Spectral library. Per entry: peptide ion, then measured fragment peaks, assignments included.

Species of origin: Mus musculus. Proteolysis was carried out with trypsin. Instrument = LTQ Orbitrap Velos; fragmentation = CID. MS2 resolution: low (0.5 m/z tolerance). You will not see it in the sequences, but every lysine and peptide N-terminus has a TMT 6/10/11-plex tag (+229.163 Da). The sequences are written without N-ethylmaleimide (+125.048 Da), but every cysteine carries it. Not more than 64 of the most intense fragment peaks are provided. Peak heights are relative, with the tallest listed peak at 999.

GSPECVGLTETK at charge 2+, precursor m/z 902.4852
346.29 <88> (a2)
374.22 <234> (b2)
376.35 <149> (y1)
430.29 <92>
477.30 <205> (y2)
517.62 <71>
600.33 <185> (b4)
606.33 <144> (y3)
618.42 <76>
707.35 <188> (y4)
732.31 <98>
781.37 <100>
800.52 <70> (a5)
823.01 <132>
824.13 <157>
825.08 <83>
828.35 <147> (b5)
831.44 <98>
860.54 <158>
863.44 <87>
867.89 <117>
869.46 <96>
870.21 <75>
871.29 <118>
872.38 <107>
877.53 <403> (y6)
878.82 <121>
880.42 <344>
881.60 <92>
884.32 <381>
887.30 <182>
893.49 <999> (precursor-H2O++)
894.47 <90>
927.47 <98> (b6)
944.45 <89>
976.51 <128> (y7)
977.46 <76> (y7 isotope)
984.48 <138> (b7)
1023.40 <136>
1032.25 <105>
1069.52 <77> (a8)
1072.58 <107>
1086.31 <72>
1097.55 <134> (b8)
1173.57 <85>
1186.44 <180>
1198.44 <107> (b9)
1204.61 <236> (y8)
1327.68 <185> (b10)
1374.55 <131>
1428.63 <139> (b11)
1430.66 <506> (y10)
1431.59 <78> (y10 isotope)
1446.69 <114>
1514.63 <135>
1532.70 <94>
1574.72 <270>
1645.79 <103>
1646.67 <329>
1647.75 <208>
1648.67 <321>
1649.82 <417>
1650.80 <140>
1651.85 <88>
Match confidence: confident, 99%

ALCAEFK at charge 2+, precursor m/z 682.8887
230.19 <467>
273.17 <184> (a1)
301.23 <568> (b1)
376.21 <288> (y1)
386.33 <135> (a2)
414.25 <412> (b2)
483.43 <84>
523.34 <949> (y2)
524.34 <81> (y2 isotope)
603.34 <163>
604.20 <196>
614.38 <117> (a3)
616.00 <144>
633.16 <81>
642.33 <468> (b3)
652.43 <421> (y3)
653.49 <80> (y3 isotope)
655.24 <92>
656.55 <76>
657.98 <77>
660.07 <146>
661.68 <152>
664.47 <101>
667.94 <70>
668.68 <189>
669.36 <82>
670.35 <149>
671.31 <114>
673.96 <271> (precursor-H2O++)
677.28 <164>
705.81 <69>
713.32 <264> (b4)
723.38 <450> (y4)
724.49 <267> (y4 isotope)
734.73 <90>
748.39 <154>
776.74 <131>
786.50 <70>
788.83 <84>
792.64 <74>
808.21 <105>
814.37 <127> (a5)
826.66 <75>
842.42 <814> (b5)
843.33 <193> (b5 isotope)
938.16 <74>
951.45 <965> (y5)
952.51 <117> (y5 isotope)
961.46 <73> (a6)
989.38 <311> (b6)
1005.08 <75>
1007.40 <209>
1064.46 <911> (y6)
1065.46 <124> (y6 isotope)
1135.51 <532>
1136.52 <94>
1189.57 <88>
1192.50 <131>
1206.60 <542>
1207.58 <999>
1208.58 <679>
1209.53 <710>
1210.54 <927>
1211.50 <131>
Match confidence: confident, 99%

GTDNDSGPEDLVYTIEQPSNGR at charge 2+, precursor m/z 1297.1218
503.31 <487> (b3)
504.24 <139> (b3 isotope)
530.39 <172> (y5)
531.45 <98>
641.34 <108> (y6-NH3)
642.49 <89>
658.39 <188> (y6)
659.39 <140>
732.40 <615> (b5)
733.41 <425>
734.41 <115>
787.43 <163> (y7)
788.33 <98> (y7 isotope)
819.43 <92> (b6)
820.34 <99>
877.21 <121>
900.49 <129> (y8)
901.36 <143>
1001.47 <196> (y9)
1002.49 <217>
1102.53 <152> (b9)
1103.56 <221> (y20++)
1164.57 <227> (y10)
1165.48 <364>
1166.46 <190>
1200.34 <127>
1201.42 <110>
1217.43 <711> (b10)
1218.42 <630> (b10 isotope)
1219.48 <510>
1240.12 <130>
1263.65 <201> (y11)
1264.60 <148> (y11 isotope)
1265.48 <93>
1266.56 <121>
1275.98 <157>
1277.29 <110>
1279.89 <142>
1280.57 <202>
1289.30 <138>
1330.54 <92> (b11)
1331.49 <158>
1332.55 <170>
1376.69 <297> (y12)
1377.65 <973>
1378.62 <603>
1429.47 <157>
1430.49 <336>
1431.56 <249>
1492.65 <134>
1493.66 <268>
1593.74 <108>
1594.78 <129>
1718.60 <95>
1775.85 <256>
1776.69 <199>
1789.80 <92> (b15-NH3)
1861.79 <196> (y17)
1862.74 <507>
1863.71 <999>
1864.73 <172>
1935.93 <92> (b16)
1936.77 <168>
1937.78 <250>
Match confidence: confident, 99%